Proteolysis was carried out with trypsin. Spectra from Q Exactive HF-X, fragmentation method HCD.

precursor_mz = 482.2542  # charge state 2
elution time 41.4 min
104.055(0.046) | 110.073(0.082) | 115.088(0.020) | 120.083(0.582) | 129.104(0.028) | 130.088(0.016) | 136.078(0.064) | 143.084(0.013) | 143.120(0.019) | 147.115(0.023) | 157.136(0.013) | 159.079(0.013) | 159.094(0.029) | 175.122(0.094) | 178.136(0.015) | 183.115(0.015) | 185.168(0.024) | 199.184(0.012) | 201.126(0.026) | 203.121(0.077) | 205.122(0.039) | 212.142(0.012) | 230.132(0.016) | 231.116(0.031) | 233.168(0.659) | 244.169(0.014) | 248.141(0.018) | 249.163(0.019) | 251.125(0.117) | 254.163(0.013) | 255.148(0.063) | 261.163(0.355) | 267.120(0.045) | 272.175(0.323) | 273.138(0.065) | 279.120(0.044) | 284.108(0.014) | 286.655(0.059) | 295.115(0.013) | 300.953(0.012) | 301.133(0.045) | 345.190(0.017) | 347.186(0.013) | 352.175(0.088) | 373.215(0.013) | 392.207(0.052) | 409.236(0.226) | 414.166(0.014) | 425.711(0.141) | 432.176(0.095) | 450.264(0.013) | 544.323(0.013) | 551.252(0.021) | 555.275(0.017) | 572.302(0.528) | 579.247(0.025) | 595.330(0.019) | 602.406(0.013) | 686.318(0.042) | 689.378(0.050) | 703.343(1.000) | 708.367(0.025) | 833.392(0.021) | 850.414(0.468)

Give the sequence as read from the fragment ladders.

The precursor is at m/z 482.2542, its charge is 2+, and its neutral mass is 962.494 Da.

The y ions, taken from the C-terminus, build up from water plus a proton (19.018):
y1 175.122: +156.104 = R
y2 272.175: +97.053 = P
y3 409.236: +137.061 = H
y4 572.302: +163.066 = Y
y5 703.343: +131.041 = M
y6 850.414: +147.071 = F
The whole peptide (MH+) lies 113.09 above the last y ion, matching L/I

b ladder, read from the N-terminal end, beginning with a proton (1.007):
b2 261.163: +260.156 = a mass that would fit F + L/I
b3 392.207: +131.044 = M
b4 555.275: +163.068 = Y
What is left from the last b ion to MH+ less water: 390.22 = an unassigned stretch

The peptide matched here is IFMYHPR; its mass is calculated as 962.480 Da. Note that the steps do not separate L from I.

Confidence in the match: near certain
Fragment ions: {"104.055": "imm. M", "110.073": "imm. H", "120.083": "imm. F", "136.078": "imm. Y", "175.122": "y1", "233.168": "a2", "251.125": "int(FM-CO)", "254.163": "y2-H2O", "255.148": "y2-NH3", "261.163": "b2", "267.120": "int(MY-CO)", "272.175": "y2", "273.138": "int(YH-CO)", "279.120": "int(FM)", "286.655": "y4²⁺", "295.115": "int(MY)", "301.133": "int(YH)", "352.175": "y5²⁺", "392.207": "b3", "409.236": "y3", "425.711": "y6²⁺", "432.176": "int(MYH)", "555.275": "b4", "572.302": "y4", "579.247": "int(FMYH)", "686.318": "y5-NH3", "703.343": "y5", "833.392": "y6-NH3", "850.414": "y6"}